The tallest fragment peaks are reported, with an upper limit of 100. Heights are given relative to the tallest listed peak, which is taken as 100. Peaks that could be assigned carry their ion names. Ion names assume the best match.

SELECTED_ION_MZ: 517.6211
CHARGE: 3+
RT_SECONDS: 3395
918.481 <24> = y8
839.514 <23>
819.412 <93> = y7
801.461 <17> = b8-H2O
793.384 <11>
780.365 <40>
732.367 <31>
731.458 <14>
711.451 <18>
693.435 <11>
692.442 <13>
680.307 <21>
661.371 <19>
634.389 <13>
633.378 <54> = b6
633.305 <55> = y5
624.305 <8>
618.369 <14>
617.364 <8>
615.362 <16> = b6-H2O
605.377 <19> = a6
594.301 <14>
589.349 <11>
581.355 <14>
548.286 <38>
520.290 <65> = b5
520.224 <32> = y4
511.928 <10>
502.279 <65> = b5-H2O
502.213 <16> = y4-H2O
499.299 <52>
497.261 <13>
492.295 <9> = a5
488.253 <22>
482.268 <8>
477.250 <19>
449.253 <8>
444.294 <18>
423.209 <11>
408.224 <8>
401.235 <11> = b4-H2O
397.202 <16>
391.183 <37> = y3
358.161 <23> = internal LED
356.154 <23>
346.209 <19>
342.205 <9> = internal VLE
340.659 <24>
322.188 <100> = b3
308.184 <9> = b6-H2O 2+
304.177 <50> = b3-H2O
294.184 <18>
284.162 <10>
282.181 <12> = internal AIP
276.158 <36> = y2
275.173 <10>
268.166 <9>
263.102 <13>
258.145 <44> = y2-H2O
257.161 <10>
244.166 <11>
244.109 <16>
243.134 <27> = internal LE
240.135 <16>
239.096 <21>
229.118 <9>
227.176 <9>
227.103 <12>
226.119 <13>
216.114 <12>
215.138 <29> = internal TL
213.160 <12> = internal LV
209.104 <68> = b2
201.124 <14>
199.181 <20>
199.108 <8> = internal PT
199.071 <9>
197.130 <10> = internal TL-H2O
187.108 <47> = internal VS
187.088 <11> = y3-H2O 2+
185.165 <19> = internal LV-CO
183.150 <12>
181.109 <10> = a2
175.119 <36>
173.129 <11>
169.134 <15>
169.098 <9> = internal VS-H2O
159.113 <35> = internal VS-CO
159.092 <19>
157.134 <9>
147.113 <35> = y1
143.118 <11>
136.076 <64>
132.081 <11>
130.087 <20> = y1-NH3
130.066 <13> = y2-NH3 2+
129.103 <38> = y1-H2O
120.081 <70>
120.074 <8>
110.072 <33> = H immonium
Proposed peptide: HAIPTLVSVLEDEK
Confidence in the match: 99%
PTMs: none
Chemical formula: C69H115N17O23
Precursor error: +4.1 ppm
Explained intensity: 53%
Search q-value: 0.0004
Measured neutral mass: 1549.841 Da
Residues whose order the peaks leave open: H1-A2, P4-T5, S8-V9

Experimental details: Enzyme used for proteolysis: trypsin. For these spectra the fragmentation method was HCD.